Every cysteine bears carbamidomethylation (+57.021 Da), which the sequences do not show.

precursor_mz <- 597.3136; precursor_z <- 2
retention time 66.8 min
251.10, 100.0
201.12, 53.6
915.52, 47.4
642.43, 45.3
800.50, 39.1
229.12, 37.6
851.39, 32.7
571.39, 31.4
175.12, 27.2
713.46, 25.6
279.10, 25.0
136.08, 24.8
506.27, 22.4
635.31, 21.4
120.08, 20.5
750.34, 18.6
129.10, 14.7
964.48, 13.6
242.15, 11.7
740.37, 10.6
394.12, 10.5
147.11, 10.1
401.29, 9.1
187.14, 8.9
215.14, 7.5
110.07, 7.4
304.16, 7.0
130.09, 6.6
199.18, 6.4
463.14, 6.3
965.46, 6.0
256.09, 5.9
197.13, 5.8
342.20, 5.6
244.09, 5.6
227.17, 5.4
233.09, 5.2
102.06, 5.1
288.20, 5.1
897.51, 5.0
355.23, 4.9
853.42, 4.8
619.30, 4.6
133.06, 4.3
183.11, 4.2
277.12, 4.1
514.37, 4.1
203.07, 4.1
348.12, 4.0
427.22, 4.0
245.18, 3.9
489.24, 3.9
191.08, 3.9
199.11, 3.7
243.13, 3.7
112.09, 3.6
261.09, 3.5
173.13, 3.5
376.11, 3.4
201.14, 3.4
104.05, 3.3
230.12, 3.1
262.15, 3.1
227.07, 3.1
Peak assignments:
175.12	y1 +R
288.20	y2 +I
401.29	y3 +L
514.37	y4 +L
571.39	y5 +G
642.43	y6 +A
713.46	y7 +A
800.50	y8 +S
915.52	y9 +D
279.10	b2 +DY
394.12	b3 +D
897.51	y9-H2O
261.09	b2-H2O
376.11	b3-H2O
463.14	b4-H2O
251.10	a2
199.18	LL-CO internal
203.07	DS internal
227.17	LL internal
242.15	AGL internal
355.23	AGLL internal
112.09	imm(R-NH3)
136.08	imm(Y)
Candidates:
1) DYDSAAGLLIR, very high
PTMs: none | Theoretical neutral mass: 1192.6088 Da | Explained intensity: 53% | Bond coverage: 9 of 10 | Protein's organism: Homo sapiens | Measured neutral mass: 1192.613 Da | Order not fixed by the main ion series: D1-Y2
Likely interfering peptide: DLLTDEPFSR, charge 2, m/z 596.80; its peaks: b2 229.12, y2 262.15, b3 342.20, y4 506.27, y5 635.31, y6 750.34, y7 851.39

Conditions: Material from Homo sapiens was analysed. Experimental condition: strain: VCaP; material: prostate cancer cell line. Proteins were subjected to digestion with trypsin. The peptide ions were fragmented by HCD; the mass spectrometer was Q Exactive Plus.